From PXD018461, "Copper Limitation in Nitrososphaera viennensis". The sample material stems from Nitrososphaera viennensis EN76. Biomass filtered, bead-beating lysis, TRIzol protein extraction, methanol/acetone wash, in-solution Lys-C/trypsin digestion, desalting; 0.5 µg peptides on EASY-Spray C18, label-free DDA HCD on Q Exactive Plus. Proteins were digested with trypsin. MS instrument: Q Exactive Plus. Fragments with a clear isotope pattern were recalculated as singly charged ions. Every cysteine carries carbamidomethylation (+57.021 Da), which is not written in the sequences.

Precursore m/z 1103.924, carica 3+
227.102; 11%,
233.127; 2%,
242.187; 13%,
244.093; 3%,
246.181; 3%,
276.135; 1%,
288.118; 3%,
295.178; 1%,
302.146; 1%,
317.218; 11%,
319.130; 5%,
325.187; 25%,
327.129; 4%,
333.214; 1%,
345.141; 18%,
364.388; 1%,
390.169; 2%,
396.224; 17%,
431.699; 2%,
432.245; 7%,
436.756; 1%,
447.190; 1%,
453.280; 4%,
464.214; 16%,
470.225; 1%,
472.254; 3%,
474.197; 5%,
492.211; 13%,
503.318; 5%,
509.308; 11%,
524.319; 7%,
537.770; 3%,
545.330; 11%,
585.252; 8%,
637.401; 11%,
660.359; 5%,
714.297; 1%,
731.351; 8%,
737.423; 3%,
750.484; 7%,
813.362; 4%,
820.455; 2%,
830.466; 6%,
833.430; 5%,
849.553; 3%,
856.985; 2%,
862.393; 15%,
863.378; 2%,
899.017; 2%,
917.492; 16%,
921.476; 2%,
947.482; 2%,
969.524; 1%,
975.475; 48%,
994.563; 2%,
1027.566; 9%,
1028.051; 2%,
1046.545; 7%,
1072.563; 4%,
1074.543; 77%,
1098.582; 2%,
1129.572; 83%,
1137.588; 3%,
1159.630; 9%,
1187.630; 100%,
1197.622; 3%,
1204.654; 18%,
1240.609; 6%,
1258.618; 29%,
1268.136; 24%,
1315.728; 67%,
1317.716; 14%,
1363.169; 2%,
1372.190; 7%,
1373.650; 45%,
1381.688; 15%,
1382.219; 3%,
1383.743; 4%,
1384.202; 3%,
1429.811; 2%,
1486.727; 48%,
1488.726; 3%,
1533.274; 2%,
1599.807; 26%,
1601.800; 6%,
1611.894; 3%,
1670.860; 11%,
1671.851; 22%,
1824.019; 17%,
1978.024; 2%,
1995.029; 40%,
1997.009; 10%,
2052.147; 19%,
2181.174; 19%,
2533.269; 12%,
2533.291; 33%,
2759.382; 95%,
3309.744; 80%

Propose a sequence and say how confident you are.
RSEVMQMLVLKPNIAILDEPDSGLDIDAVK [99%]

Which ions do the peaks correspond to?
227.102 = EP internal, 242.187 = LK internal, 246.181 = y2+, 302.146 = b5++, 317.218 = y3+, 325.187 = PNI internal, 396.224 = PNIA internal, 431.699 = b7++, 432.245 = y4+, 447.190 = SEVM internal, 453.280 = LKPN internal, 470.225 = PDSGL internal, 472.254 = b4+, 509.308 = PNIAI internal, 537.770 = b9++, 545.330 = y5+, 585.252 = PDSGLD internal, 660.359 = y6+, 731.351 = b6+, 820.455 = b14++, 830.466 = y8+, 862.393 = b7+, 917.492 = y9+, 947.482 = a8+, 975.475 = b8+, 1046.545 = a9+, 1074.543 = b9+, 1129.572 = y11+, 1159.630 = y22-NH3++, 1187.630 = b10+, 1240.609 = y12-H2O+, 1258.618 = y12+, 1315.728 = b11+, 1373.650 = y13+, 1486.727 = y14+, 1599.807 = y15+, 1670.860 = y16+, 1824.019 = b16+, 1978.024 = y19-NH3+, 1995.029 = y19+, 2052.147 = b18+, 2181.174 = b19+, 3309.744 = precursor+

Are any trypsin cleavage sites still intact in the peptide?
Yes: after R1 (1 in all).

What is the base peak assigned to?
m/z 1187.630 is identified as b10+, representing the first 10 residues (RSEVMQMLVL), charge 1+.

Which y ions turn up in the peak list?
y2, y3, y4, y5, y6, y8, y9, y11, y12, y13, y14, y15, y16 and y19.

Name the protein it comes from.
Putative FeS assembly ATPase SufC (sufC, A0A060HL39), residues 160 to 189.